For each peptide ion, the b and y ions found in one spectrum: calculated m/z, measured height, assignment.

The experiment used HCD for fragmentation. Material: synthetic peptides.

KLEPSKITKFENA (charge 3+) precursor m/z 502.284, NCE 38
204.098; I=0.526 "y2"
242.186; I=0.316 "b2"
371.229; I=1.000 "b3"
398.750; I=0.053 "b7++"
449.274; I=0.105 "b8++"
468.282; I=0.105 "b4"
475.769; I=0.053 "y8++"
480.209; I=0.158 "y4"
513.321; I=0.105 "b9++"
519.285; I=0.158 "y9++"
555.314; I=0.526 "b5"
567.811; I=0.316 "y10++"
586.856; I=0.105 "b10++"
608.304; I=0.316 "y5"
651.377; I=0.263 "b11++"
683.409; I=0.579 "b6"
709.352; I=0.737 "y6"
796.493; I=0.053 "b7"
822.436; I=0.263 "y7"
897.540; I=0.053 "b8"
950.531; I=0.105 "y8"
1134.615; I=0.053 "y10"

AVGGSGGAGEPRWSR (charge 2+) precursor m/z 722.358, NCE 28
171.113; I=0.160 "b2"
175.119; I=0.330 "y1"
262.151; I=0.060 "y2"
372.188; I=0.060 "b5"
448.230; I=0.130 "y3"
508.257; I=0.040 "y9++"
536.768; I=0.080 "y10++"
557.268; I=0.080 "b8"
580.284; I=0.050 "y11++"
608.794; I=0.080 "y12++"
635.302; I=0.040 "b14++"
637.305; I=0.390 "y13++"
686.839; I=0.080 "y14++"
701.384; I=1.000 "y5"
743.332; I=0.380 "b10"
887.448; I=0.050 "y7"
996.486; I=0.070 "b12"
1015.507; I=0.050 "y9"
1269.597; I=0.140 "b14"
1273.603; I=0.050 "y13"

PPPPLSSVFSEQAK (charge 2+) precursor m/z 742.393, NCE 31
147.113; I=0.090 "y1"
195.113; I=0.120 "b2"
218.150; I=0.080 "y2"
346.208; I=0.040 "y3"
475.251; I=0.010 "y4"
562.283; I=0.040 "y5"
596.814; I=0.090 "y11++"
645.340; I=1.000 "y12++"
676.366; I=0.010 "b7"
693.867; I=0.540 "y13++"
709.352; I=0.070 "y6"
775.435; I=0.030 "b8"
808.420; I=0.010 "y7"
895.452; I=0.040 "y8"
922.503; I=0.040 "b9"
982.484; I=0.100 "y9"
1009.535; I=0.030 "b10"
1095.568; I=0.040 "y10"
1138.578; I=0.060 "b11"
1192.621; I=0.220 "y11"
1266.636; I=0.030 "b12"
1289.674; I=0.340 "y12"
1337.674; I=0.010 "b13"
1386.726; I=0.030 "y13"